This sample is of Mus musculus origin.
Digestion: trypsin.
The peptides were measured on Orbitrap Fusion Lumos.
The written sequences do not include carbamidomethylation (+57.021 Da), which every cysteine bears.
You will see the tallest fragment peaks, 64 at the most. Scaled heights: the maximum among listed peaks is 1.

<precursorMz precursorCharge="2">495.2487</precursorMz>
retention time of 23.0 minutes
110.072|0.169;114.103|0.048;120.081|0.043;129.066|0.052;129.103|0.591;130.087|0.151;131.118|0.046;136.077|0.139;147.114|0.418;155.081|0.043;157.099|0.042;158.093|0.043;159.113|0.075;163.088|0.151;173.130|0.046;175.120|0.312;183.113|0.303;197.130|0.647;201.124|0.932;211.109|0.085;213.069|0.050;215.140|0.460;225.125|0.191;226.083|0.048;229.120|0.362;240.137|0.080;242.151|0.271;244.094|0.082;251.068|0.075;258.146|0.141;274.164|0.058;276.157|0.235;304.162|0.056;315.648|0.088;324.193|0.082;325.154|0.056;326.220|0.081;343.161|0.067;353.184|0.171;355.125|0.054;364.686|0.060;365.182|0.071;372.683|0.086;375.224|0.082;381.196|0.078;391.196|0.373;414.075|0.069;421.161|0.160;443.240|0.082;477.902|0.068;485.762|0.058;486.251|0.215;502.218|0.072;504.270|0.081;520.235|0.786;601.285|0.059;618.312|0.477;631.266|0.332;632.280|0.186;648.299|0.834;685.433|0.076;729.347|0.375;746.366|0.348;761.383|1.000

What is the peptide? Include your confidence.
EVLQESER [0.99]

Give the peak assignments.
y(1)-NH3	158.09
y(1)	175.12
a(2)	201.12
b(2)-H2O	211.11
b(2)	229.12
LQ internal	242.15
y(2)	304.16
y(5)-H2O^2+	315.65
b(3)-H2O	324.19
y(6)-NH3^2+	372.68
y(6)^2+	381.20
y(3)	391.20
precursor-H2O^2+	486.25
y(4)	520.24
y(5)-NH3	631.27
y(5)	648.30
y(6)	761.38